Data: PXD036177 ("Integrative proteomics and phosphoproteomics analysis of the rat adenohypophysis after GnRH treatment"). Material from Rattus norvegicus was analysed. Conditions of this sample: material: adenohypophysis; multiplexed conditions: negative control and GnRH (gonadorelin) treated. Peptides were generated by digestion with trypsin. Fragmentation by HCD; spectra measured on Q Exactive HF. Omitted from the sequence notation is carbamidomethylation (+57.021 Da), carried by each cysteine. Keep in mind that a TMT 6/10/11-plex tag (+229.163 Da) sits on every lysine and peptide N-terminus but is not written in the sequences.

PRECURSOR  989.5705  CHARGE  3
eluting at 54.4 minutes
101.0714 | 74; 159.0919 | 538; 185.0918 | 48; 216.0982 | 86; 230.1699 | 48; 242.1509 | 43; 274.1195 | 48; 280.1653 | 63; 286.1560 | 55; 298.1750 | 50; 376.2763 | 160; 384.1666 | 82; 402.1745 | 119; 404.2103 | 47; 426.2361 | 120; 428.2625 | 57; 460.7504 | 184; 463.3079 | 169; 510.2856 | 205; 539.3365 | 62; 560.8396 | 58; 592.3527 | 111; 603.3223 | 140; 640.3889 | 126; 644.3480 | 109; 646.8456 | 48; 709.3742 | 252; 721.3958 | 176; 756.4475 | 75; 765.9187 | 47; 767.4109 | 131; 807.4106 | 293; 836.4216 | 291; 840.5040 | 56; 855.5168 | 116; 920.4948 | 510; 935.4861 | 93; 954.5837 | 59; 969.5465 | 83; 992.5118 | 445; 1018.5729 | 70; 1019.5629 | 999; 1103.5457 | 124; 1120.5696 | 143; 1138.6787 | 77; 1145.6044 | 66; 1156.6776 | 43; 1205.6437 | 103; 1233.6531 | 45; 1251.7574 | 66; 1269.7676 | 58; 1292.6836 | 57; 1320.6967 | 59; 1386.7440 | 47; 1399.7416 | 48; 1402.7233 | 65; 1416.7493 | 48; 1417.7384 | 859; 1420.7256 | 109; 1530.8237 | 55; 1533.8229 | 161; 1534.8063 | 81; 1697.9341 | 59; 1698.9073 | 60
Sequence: LQVGEVVTTIPTIGFNVETVTYK (prob. 90%)
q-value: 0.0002
Protein match: ADP-ribosylation factor-like protein 1 (Arl1, P61212)
Neutral mass: 2965.690 Da
Order not shown by the fragments: L1-E5, P11-I13, G14-V17, T19-V20
Matched peaks: 376.2763 (y1 +K), 539.3365 (y2 +Y), 640.3889 (y3 +T), 840.5040 (y5 +TV), 969.5465 (y6 +E), 1386.7440 (y10), 1697.9341 (y13 +PTI), 756.4475 (b5), 855.5168 (b6 +V), 954.5837 (b7 +V), 1156.6776 (b9 +TT), 1269.7676 (b10 +I), 1138.6787 (b9-H2O), 1251.7574 (b10-H2O), 101.0714 (imm(Q)), 230.1699 (tag ion)